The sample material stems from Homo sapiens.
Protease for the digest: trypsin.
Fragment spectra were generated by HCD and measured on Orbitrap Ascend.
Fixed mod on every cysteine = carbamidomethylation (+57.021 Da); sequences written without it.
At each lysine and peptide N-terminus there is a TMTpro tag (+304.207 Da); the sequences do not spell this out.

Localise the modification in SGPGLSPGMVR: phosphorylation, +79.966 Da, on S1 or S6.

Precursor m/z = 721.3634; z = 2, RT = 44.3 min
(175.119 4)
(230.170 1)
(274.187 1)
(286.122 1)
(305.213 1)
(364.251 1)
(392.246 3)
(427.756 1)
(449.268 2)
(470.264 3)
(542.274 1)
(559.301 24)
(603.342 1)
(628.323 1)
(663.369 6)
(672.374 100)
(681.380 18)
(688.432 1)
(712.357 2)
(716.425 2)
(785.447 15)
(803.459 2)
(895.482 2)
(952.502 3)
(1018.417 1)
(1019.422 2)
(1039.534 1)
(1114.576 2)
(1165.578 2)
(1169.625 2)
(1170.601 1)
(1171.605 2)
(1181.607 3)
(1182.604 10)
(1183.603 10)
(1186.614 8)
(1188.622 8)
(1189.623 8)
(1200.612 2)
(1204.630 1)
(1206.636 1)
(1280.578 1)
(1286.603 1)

The modification lies on S6, hence SGPGLS[Phospho]PGMVR. Ion evidence (b1 at 392.246, b2 at 449.268 and b5 at 716.425) fits S6, not S1.

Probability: 99%
Peak identities: y1 at 175.119, y2 at 274.187, internal PGM at 286.122, tag ion at 305.213, a1 at 364.251, b1 at 392.246, b2 at 449.268, y5-NH3 at 542.274, y5 at 559.301, b4 at 603.342, y6-H3PO4 at 628.323, precursor-H3PO4++ at 672.374, a5 at 688.432, precursor-H2O++ at 712.357, b5 at 716.425, b6-H3PO4 at 785.447, y9-H3PO4 at 895.482, y10-H3PO4 at 952.502, b10-H3PO4 at 1169.625